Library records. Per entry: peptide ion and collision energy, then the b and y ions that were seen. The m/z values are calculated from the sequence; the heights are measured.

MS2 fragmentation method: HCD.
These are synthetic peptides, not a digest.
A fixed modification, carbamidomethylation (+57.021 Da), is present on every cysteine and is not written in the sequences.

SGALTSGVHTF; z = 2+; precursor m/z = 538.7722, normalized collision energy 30
145.061;0.370 <b2>|166.086;0.680 <y1>|216.098;0.950 <b3>|267.134;0.040 <y2>|329.182;0.120 <b4>|
404.193;0.290 <y3>|430.230;0.080 <b5>|431.227;0.070 <y8(2+)>|560.283;0.160 <y5>|647.315;0.430 <y6>|
748.362;1.000 <y7>|861.446;0.290 <y8>

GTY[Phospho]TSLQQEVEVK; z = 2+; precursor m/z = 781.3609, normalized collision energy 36
147.113;0.910 <y1>|159.076;0.330 <b2>|246.181;1.000 <y2>|375.224;0.580 <y3>|402.106;0.710 <b3>|
430.230;0.060 <y7(2+)>|474.292;0.820 <y4>|503.154;0.310 <b4>|590.186;0.110 <b5>|603.335;0.600 <y5>|
731.393;0.600 <y6>|859.452;0.700 <y7>|972.536;0.630 <y8>|1059.568;0.890 <y9>|1160.616;0.560 <y10>|
1403.645;0.070 <y11>

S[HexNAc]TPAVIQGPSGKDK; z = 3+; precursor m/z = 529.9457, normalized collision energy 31
147.113;0.040 <y1>|262.140;0.030 <y2>|514.790;0.040 <y10(2+)>|550.309;0.020 <y11(2+)>|598.835;1.000 <y12(2+)>|
631.341;0.070 <y6>|649.359;0.020 <y13(2+)>|688.362;0.240 <y7>|816.421;0.120 <y8>|929.505;0.250 <y9>|
1028.573;0.100 <y10>|1099.611;0.050 <y11>|1196.663;0.120 <y12>

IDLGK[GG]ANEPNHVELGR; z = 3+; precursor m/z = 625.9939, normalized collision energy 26
175.119;0.020 <y1>|229.118;0.320 <b2>|232.140;0.030 <y2>|342.202;0.080 <b3>|345.224;0.050 <y3>|
355.701;0.060 <y6(2+)>|399.224;0.020 <b4>|412.722;0.020 <y7(2+)>|461.249;0.230 <y8(2+)>|474.267;0.150 <y4>|
525.770;0.040 <y9(2+)>|573.336;0.100 <y5>|582.791;0.170 <y10(2+)>|583.794;0.030 <b10(2+)>|618.310;0.680 <y11(2+)>|
641.362;0.120 <b5>|652.323;0.030 <b11(2+)>|701.857;0.020 <b12(2+)>|710.394;0.060 <y6>|712.399;0.050 <b6>|
739.379;0.260 <y12(2+)>|766.379;0.010 <b13(2+)>|767.890;1.000 <y13(2+)>|824.437;0.510 <y7>|826.442;0.020 <b7>|
881.945;0.450 <y15(2+)>|921.490;0.150 <y8>|955.484;0.040 <b8>|1050.533;0.030 <y9>|1164.576;0.030 <y10>|
1235.613;0.040 <y11>

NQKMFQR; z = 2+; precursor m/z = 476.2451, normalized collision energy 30
175.119;0.200 <y1>|243.109;0.290 <b2>|291.147;0.020 <y4(2+)>|303.178;0.090 <y2>|355.194;0.210 <y5(2+)>|
371.204;0.030 <b3>|419.224;0.120 <y6(2+)>|450.246;0.460 <y3>|502.244;0.060 <b4>|581.286;0.960 <y4>|
649.313;0.020 <b5>|709.381;1.000 <y5>

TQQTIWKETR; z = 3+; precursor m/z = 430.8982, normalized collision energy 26
175.119;0.032 <y1>|230.114;0.372 <b2>|267.156;0.053 <y4(2+)>|276.167;0.266 <y2>|358.172;0.032 <b3>|
360.195;0.223 <y5(2+)>|405.209;0.691 <y3>|416.737;0.117 <y6(2+)>|459.220;0.043 <b4>|467.261;0.266 <y7(2+)>|
531.291;1.000 <y8(2+)>|533.304;0.277 <y4>|572.304;0.011 <b5>|595.320;0.340 <y9(2+)>|719.383;0.351 <y5>|
832.468;0.106 <y6>|933.515;0.053 <y7>

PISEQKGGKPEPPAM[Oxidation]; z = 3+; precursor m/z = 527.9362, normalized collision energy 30
166.053;1.000 <y1>|211.144;0.380 <b2>|237.090;0.220 <y2>|298.176;0.080 <b3>|334.143;0.200 <y3>|
399.211;0.020 <b8(2+)>|427.219;0.090 <b4>|431.196;0.490 <y4>|463.259;0.080 <b9(2+)>|511.785;0.060 <b10(2+)>|
514.266;0.030 <y10(2+)>|555.277;0.070 <b5>|576.306;0.200 <b11(2+)>|578.295;0.060 <y11(2+)>|624.833;0.230 <b12(2+)>|
657.291;0.040 <y6>|673.359;0.110 <b13(2+)>|683.372;0.060 <b6>|686.332;0.660 <y13(2+)>|708.878;0.690 <b14(2+)>|
742.874;0.230 <y14(2+)>|785.386;0.020 <y7>|797.415;0.020 <b8>|899.429;0.160 <y9>|925.510;0.040 <b9>|
1027.524;0.020 <y10>|1151.605;0.040 <b11>

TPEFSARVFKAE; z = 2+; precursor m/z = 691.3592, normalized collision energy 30
148.060;0.140 <y1>|199.108;0.350 <b2>|219.098;0.210 <y2>|328.150;0.310 <b3>|347.193;0.220 <y3>|
395.198;0.020 <b7(2+)>|444.732;0.030 <b8(2+)>|454.253;0.020 <y8(2+)>|475.219;0.090 <b4>|494.261;0.090 <y4>|
518.267;0.040 <b9(2+)>|527.788;0.090 <y9(2+)>|562.251;0.030 <b5>|582.314;0.550 <b10(2+)>|592.309;0.180 <y10(2+)>|
593.329;0.030 <y5>|617.833;0.720 <b11(2+)>|640.835;1.000 <y11(2+)>|749.430;0.070 <y6>|789.389;0.060 <b7>|
820.468;0.120 <y7>|888.457;0.090 <b8>|907.500;0.410 <y8>|1035.526;0.230 <b9>|1054.568;0.350 <y9>|
1163.621;0.120 <b10>|1183.611;0.320 <y10>|1280.663;0.030 <y11>

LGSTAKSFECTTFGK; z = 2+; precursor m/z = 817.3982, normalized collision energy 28
147.113;0.250 <y1>|171.113;0.090 <b2>|204.134;0.470 <y2>|258.145;0.090 <b3>|351.203;0.330 <y3>|
359.193;0.050 <b4>|430.230;0.160 <b5>|452.250;0.140 <y4>|541.253;0.040 <b10(2+)>|553.298;0.100 <y5>|
558.325;0.150 <b6>|602.787;0.150 <y10(2+)>|638.306;0.100 <y11(2+)>|645.357;0.110 <b7>|688.829;0.150 <y12(2+)>|
713.329;0.170 <y6>|732.345;0.210 <y13(2+)>|760.856;0.360 <y14(2+)>|792.425;0.060 <b8>|842.371;0.150 <y7>|
921.468;0.110 <b9>|989.440;0.260 <y8>|1076.472;1.000 <y9>|1081.498;0.050 <b10>|1182.546;0.060 <b11>|
1204.567;0.440 <y10>|1275.604;0.160 <y11>|1283.594;0.090 <b12>|1376.651;0.050 <y12>|1430.662;0.100 <b13>|
1487.683;0.080 <b14>

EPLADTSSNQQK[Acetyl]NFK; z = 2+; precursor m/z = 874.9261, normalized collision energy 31
147.113;0.120 <y1>|227.103;0.080 <b2>|294.181;1.000 <y2>|340.187;0.050 <b3>|408.224;0.350 <y3>|
411.224;0.100 <b4>|526.251;0.030 <b5>|578.330;0.420 <y4>|706.388;0.210 <y5>|801.873;0.020 <b14(2+)>|
810.405;0.080 <y14(2+)>|834.447;0.180 <y6>|948.490;0.260 <y7>|1035.522;0.470 <y8>|1122.554;0.580 <y9>|
1223.601;0.510 <y10>|1338.628;0.560 <y11>|1409.666;0.320 <y12>|1522.750;0.100 <y13>

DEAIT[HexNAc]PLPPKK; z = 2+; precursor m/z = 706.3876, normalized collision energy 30
147.113;0.030 <y1>|245.077;0.330 <b2>|275.208;0.010 <y2>|316.114;0.570 <b3>|340.229;0.020 <y6(2+)>|
372.261;0.040 <y3>|429.198;0.150 <b4>|469.313;1.000 <y4>|582.397;0.020 <y5>|679.450;0.650 <y6>|
983.577;0.040 <y7>|1096.661;0.010 <y8>

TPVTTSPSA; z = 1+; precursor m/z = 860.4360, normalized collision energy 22
274.140;0.130 <y3>|298.176;0.070 <b3>|361.172;0.110 <y4>|399.224;0.170 <b4>|462.219;0.030 <y5>|
500.271;0.220 <b5>|563.267;0.240 <y6>|587.304;1.000 <b6>|662.336;0.030 <y7>|684.356;0.030 <b7>|
759.388;0.030 <y8>|771.388;0.130 <b8>